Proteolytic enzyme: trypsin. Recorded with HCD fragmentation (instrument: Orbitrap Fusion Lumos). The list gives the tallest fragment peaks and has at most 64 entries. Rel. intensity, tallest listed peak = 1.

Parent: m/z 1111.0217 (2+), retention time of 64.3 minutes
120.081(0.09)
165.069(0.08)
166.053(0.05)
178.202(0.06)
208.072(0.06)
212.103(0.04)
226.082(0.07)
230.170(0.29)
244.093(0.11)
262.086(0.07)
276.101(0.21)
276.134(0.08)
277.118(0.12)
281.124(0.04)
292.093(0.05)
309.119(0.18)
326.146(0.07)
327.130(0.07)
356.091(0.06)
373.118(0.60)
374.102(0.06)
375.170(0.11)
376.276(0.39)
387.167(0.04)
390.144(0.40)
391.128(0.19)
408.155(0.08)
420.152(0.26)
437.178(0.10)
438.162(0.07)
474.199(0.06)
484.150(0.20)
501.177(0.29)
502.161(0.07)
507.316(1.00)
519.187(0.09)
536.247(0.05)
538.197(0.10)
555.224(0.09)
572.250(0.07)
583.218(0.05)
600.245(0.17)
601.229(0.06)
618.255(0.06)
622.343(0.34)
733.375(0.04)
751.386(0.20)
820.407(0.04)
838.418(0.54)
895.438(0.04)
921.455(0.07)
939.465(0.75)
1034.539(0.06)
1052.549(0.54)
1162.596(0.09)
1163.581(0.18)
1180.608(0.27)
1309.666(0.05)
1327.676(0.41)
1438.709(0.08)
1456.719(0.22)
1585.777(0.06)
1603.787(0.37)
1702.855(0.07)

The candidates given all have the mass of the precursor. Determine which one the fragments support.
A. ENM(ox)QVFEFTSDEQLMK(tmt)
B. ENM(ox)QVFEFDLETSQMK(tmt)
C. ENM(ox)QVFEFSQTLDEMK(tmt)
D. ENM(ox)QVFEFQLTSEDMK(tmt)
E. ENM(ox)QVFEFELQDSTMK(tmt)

D fits best. For the b and y ions, the match counts are 11 for A, 11 for B, 12 for C, 16 for D and 11 for E.

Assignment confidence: secure
Fragment matches: 376.28 [y(1)]; 507.32 [y(2)]; 622.34 [y(3)]; 751.39 [y(4)]; 838.42 [y(5)]; 939.47 [y(6)]; 1052.55 [y(7)]; 1180.61 [y(8)]; 1327.68 [y(9)]; 1456.72 [y(10)]; 1603.79 [y(11)]; 1702.86 [y(12)]; 244.09 [b(2)]; 391.13 [b(3)]; 519.19 [b(4)]; 618.26 [b(5)]; 733.38 [y(4)-H2O]; 820.41 [y(5)-H2O]; 921.46 [y(6)-H2O]; 1034.54 [y(7)-H2O]; 1162.60 [y(8)-H2O]; 1163.58 [y(8)-NH3]; 1309.67 [y(9)-H2O]; 1438.71 [y(10)-H2O]; 1585.78 [y(11)-H2O]; 226.08 [b(2)-H2O]; 327.13 [b(3)-CH4SO]; 373.12 [b(3)-H2O]; 374.10 [b(3)-NH3]; 501.18 [b(4)-H2O]; 502.16 [b(4)-NH3]; 600.25 [b(5)-H2O]; 601.23 [b(5)-NH3]; 262.09 [int(NM(ox))]; 276.10 [int(M(ox)Q)]; 276.13 [int(FQ)]; 277.12 [int(FE)]; 375.17 [int(M(ox)QV)]; 390.14 [int(NM(ox)Q)]; 120.08 [imm. F]; 230.17 [intact tag]